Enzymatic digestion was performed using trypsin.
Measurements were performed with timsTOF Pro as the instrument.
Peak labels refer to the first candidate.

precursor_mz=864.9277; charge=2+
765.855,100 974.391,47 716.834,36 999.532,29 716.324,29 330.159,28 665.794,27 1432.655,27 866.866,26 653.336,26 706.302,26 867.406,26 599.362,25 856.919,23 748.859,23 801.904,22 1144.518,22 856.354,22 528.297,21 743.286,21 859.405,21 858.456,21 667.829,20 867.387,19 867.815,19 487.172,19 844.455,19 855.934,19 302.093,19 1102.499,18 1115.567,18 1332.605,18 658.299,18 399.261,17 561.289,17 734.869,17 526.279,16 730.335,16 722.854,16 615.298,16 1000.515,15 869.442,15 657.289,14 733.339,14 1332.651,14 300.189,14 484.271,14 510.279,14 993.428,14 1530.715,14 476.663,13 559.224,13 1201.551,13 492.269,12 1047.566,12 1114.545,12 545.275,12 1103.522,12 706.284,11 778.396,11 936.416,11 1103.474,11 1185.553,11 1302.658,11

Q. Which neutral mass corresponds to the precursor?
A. Mass (neutral) 1727.841 Da, computed as (m/z − 1.00728) × 2.

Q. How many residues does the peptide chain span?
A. Number of residues: 15.

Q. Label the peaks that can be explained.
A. 615.298 y5; 730.335 y6; 974.391 y8; 1102.499 y9; 1201.551 y10; 665.794 y11(2+); 716.324 y12(2+); 1530.715 y13; 765.855 y13(2+); 399.261 b4; 528.297 b5; 999.532 b9; 1114.545 b10; 1332.651 b12; 657.289 y11-17(2+); 510.279 b5-18; 855.934 parent-18(2+); 300.189 int VVT; 302.093 int DDA

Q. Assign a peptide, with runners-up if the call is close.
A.
* VVVTEVKEDDAFYSK - 0.99

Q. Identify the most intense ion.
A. You are looking at y13(2+) at m/z 765.855, which corresponds to the last 13 residues (VTEVKEDDAFYSK), charge 2+.

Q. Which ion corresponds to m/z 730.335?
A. The ion at m/z 730.335 is y6, corresponding to the last 6 residues (DAFYSK), charge 1+.

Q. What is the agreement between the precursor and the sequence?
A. The deviation from the calculated m/z of 864.9382 is -12.1 ppm.

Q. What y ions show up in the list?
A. y5, y6, y8, y9, y10, y11, y12 and y13.